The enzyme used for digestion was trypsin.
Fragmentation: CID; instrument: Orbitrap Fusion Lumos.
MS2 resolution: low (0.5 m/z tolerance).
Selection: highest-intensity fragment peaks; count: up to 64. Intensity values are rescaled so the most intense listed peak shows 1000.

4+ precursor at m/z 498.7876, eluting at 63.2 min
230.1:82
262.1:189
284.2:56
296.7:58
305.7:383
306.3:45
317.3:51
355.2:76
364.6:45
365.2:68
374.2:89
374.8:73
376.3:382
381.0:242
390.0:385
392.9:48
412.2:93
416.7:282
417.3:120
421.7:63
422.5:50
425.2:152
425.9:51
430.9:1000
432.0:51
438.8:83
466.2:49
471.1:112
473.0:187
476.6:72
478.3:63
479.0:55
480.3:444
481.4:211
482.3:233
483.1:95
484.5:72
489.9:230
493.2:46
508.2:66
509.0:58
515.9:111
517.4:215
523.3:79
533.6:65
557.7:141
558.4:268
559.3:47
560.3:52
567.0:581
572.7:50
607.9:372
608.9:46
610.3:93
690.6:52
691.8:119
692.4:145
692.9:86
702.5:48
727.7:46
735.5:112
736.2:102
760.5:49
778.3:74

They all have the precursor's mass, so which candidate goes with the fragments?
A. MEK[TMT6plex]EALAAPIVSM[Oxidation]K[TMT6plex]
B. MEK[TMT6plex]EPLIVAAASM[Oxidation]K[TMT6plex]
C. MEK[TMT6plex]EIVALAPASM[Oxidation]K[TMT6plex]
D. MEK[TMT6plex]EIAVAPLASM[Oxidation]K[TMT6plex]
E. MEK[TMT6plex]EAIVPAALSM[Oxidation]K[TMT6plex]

Candidate C: MEK[TMT6plex]EIVALAPASM[Oxidation]K[TMT6plex].

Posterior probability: 0.99
Assignments: 376.3 = y1; 523.3 = y2; 262.1 = y2²⁺; 610.3 = y3; 305.7 = y3²⁺; 778.3 = y5; 390.0 = y5²⁺; 425.2 = y6²⁺; 482.3 = y7²⁺; 517.4 = y8²⁺; 567.0 = y9²⁺; 374.2 = b4²⁺; 430.9 = b5²⁺; 480.3 = b6²⁺; 515.9 = b7²⁺; 607.9 = b9²⁺; 692.4 = b11²⁺; 735.5 = b12²⁺